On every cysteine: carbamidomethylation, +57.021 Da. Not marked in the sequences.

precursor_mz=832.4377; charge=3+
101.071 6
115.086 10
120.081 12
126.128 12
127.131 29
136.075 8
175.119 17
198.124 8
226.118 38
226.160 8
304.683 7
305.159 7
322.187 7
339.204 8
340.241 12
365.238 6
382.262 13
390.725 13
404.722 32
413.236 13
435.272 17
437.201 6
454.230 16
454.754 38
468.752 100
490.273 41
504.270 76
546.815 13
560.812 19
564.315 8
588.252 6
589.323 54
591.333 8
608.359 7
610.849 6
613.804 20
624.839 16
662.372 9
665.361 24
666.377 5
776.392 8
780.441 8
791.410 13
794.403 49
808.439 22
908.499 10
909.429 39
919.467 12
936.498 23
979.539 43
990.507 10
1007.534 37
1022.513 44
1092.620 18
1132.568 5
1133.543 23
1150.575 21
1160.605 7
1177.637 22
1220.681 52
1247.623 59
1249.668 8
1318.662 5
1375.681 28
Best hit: no confident match
Neutral mass: 2494.291 Da

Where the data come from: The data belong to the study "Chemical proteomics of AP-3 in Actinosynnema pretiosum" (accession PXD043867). Derived from Actinosynnema pretiosum. Recorded for this sample: strain: ATCC 31280; material: mycelium cell lysate; genotype: wild type; extract: photoaffinity probe pull-down, streptavidin enrichment; tmt mix: dead-YNE control probe (126) and QG-YNE AP-3 probe (127). Proteins were cut into peptides with trypsin. Acquisition details: instrument Orbitrap Fusion Lumos, fragmentation HCD.